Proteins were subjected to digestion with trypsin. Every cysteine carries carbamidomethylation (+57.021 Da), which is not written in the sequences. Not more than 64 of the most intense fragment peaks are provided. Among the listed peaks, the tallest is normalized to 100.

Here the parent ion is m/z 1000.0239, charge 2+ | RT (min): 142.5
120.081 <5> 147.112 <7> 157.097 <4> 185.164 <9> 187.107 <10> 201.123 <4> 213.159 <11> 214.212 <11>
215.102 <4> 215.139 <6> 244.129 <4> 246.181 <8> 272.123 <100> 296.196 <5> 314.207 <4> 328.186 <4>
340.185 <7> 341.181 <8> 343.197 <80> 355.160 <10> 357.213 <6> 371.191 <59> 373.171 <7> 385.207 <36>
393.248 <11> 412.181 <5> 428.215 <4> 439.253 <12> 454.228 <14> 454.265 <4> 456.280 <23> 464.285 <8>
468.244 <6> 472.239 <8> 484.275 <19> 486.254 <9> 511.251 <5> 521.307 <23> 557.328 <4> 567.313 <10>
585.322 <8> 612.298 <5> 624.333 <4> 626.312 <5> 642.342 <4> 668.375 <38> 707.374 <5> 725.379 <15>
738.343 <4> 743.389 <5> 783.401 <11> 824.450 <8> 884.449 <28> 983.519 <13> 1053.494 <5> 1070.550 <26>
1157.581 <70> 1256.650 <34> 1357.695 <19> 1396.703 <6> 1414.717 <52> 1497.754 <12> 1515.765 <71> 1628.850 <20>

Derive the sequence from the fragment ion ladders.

The precursor at m/z 1000.0239 with charge 2+ has a neutral mass of 1998.033 Da.

Take water plus a proton (19.018) as the start and read the y series from the C-terminus:
y1 147.112: +128.094 = K
y2 246.181: +99.069 = V
y3 393.248: +147.067 = F
y4 464.285: +71.037 = A
y5 521.307: +57.022 = G
y6 668.375: +147.068 = F
y7 783.401: +115.026 = D
y8 884.449: +101.048 = T
y9 983.519: +99.070 = V
y10 1070.550: +87.031 = S
y11 1157.581: +87.031 = S
y12 1256.650: +99.069 = V
y13 1357.695: +101.045 = T
y14 1414.717: +57.022 = G
y15 1515.765: +101.048 = T
y16 1628.850: +113.085 = L/I
The whole peptide (MH+) lies 370.19 above the last y ion, matching an unassigned stretch

Starting from a proton (1.007), the b series reads from the N-terminus:
b(n) 157.097: +156.090 = a gap consistent with R, or G + V
b(n) 272.123: +115.026 = D
b(n) 371.191: +99.068 = V
b(n) 484.275: +113.084 = L/I
b(n) 585.322: +101.047 = T
b(n) 642.342: +57.020 = G
b(n) 743.389: +101.047 = T

Partial sequence: <gap 156.090>DVLTGTVSSVTDFGAFVK. L is written for L/I.

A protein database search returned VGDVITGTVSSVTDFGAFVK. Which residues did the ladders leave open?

VG weighs 156.090, for the gap of 156.090.
Peptide mass: 1998.031 Da (calculated).

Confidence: near certain, 99%
Fragment ions: 120.081 imm F, 147.112 y1+, 157.097 b2+, 185.164 internal VI-CO, 187.107 internal VS, 201.123 internal TV, 213.159 internal VI, 215.102 internal DV, 215.139 internal IT, 244.129 a3+, 246.181 y2+, 272.123 b3+, 296.196 internal VIT-H2O, 314.207 internal VIT, 328.186 internal DVI, 343.197 a4+, 371.191 b4+, 385.207 internal GDVI, 393.248 y3+, 456.280 a5+, 464.285 y4+, 484.275 b5+, 521.307 y5+, 557.328 a6+, 567.313 b6-H2O+, 585.322 b6+, 624.333 b7-H2O+, 642.342 b7+, 668.375 y6+, 725.379 b8-H2O+, 743.389 b8+, 783.401 y7+, 824.450 b9-H2O+, 884.449 y8+, 983.519 y9+, 1070.550 y10+, 1157.581 y11+, 1256.650 y12+, 1357.695 y13+, 1396.703 y14-H2O+, 1414.717 y14+, 1497.754 y15-H2O+, 1515.765 y15+, 1628.850 y16+